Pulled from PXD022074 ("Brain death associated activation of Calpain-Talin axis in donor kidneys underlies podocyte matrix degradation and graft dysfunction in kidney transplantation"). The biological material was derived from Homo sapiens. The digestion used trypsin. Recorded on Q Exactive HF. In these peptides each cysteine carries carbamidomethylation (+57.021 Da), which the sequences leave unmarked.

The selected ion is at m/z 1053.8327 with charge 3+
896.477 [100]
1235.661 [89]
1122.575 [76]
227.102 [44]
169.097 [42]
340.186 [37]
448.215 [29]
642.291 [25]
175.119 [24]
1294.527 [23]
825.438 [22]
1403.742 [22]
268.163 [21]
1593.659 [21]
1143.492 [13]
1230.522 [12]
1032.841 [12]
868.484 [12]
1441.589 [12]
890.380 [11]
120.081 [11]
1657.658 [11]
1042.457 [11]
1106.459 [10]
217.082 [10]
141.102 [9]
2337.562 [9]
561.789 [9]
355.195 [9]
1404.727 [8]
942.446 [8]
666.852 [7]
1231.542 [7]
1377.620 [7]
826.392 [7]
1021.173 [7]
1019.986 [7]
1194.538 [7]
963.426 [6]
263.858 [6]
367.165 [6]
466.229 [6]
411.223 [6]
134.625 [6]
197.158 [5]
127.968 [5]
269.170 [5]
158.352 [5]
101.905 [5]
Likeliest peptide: FRFNFLAPELPAVSEFSTSETM[Oxidation]GHSADR
Chance of being right: 99%
Chemical formula: C140H207N37O45S
Error: -0.2 ppm
Share of listed intensity explained: 79%
Backbone bonds with an ion: 14 of 27
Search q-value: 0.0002
Protein: Trifunctional enzyme subunit beta, mitochondrial (HADHB, P55084)
Residues the ladder does not order: F1-L6, P8-E9, S14-E15, S17-T18, S19-E20, T21-M22, G23-H24, S25-D27
Marked peaks:
| m/z | ion |
|---|---|
| 175.119 | y1+ |
| 448.215 | y4+ |
| 642.291 | y6+ |
| 890.380 | y8+ |
| 1106.459 | y10+ |
| 1294.527 | y12+ |
| 1441.589 | y13+ |
| 1657.658 | y15+ |
| 825.438 | b6+ |
| 896.477 | b7+ |
| 1122.575 | b9+ |
| 561.789 | b9++ |
| 1235.661 | b10+ |
| 666.852 | b11++ |
| 1403.742 | b12+ |
| 1042.457 | y10-CH4SO+ |
| 868.484 | a7+ |
| 141.102 | int AP-CO |
| 169.097 | int AP |
| 217.082 | int SE |
| 227.102 | int PE |
| 268.163 | int PAV |
| 340.186 | int PEL |
| 355.195 | int PAVS |
| 411.223 | int LAPE |
| 120.081 | immonium F |